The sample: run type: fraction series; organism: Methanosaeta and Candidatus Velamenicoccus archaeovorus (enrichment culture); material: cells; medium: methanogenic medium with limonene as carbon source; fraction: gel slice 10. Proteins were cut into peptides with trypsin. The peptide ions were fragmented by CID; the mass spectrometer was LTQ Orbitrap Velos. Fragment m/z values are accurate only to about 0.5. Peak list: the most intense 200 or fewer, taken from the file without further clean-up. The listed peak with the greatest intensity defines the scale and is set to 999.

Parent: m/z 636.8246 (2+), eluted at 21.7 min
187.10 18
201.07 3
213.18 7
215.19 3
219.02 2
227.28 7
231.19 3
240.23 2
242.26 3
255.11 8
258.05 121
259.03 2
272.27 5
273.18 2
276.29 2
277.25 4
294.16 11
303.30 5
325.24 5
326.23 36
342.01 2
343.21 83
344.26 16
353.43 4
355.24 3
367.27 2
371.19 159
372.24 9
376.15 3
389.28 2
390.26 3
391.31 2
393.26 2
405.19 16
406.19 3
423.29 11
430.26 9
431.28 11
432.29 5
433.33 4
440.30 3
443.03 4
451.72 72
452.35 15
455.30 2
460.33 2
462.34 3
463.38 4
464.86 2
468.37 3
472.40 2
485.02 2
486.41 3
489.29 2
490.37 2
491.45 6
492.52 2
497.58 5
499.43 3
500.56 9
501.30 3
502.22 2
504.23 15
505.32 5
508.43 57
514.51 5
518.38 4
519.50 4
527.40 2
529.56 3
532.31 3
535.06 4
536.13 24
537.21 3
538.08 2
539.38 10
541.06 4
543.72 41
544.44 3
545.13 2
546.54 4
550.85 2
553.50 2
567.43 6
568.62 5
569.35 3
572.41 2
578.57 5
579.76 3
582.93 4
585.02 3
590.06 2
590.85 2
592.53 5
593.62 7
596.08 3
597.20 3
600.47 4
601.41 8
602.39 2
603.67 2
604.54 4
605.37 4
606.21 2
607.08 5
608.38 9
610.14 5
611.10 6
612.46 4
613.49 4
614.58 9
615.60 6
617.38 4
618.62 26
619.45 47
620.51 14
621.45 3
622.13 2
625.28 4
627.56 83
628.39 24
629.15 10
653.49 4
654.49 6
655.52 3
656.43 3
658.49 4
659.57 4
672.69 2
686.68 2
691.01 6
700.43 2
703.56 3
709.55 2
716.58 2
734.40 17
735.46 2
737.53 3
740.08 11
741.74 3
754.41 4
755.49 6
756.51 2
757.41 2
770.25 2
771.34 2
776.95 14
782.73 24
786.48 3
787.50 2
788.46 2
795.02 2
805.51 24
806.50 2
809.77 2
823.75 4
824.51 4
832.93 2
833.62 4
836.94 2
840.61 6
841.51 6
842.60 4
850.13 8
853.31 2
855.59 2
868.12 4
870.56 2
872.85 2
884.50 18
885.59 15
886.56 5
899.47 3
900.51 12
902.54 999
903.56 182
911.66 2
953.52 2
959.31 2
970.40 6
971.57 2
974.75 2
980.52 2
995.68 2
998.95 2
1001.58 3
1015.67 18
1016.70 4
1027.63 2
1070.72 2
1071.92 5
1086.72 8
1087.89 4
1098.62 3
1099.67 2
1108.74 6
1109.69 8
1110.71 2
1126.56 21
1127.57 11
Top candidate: GEALPANTSEGVK
Posterior probability: 0.99
Modified residues: none
Chemical formula: C53H89N15O21
Calculated mass: 1271.6357 Da
Precursor mass error: -0.9 ppm
Bonds covered: 5 of 12
Residues whose order the peaks leave open: G1-E2, A6-V12
Ions assigned:
258.05: b3
343.21: a4
371.19: b4
372.24: b4 M+1
451.72: y9 2+
508.43: y10 2+
543.72: y11 2+
627.56: parent-H2O 2+
805.51: y8
806.50: y8 M+1
902.54: y9
903.56: y9 M+1
1126.56: b12
1127.57: b12 M+1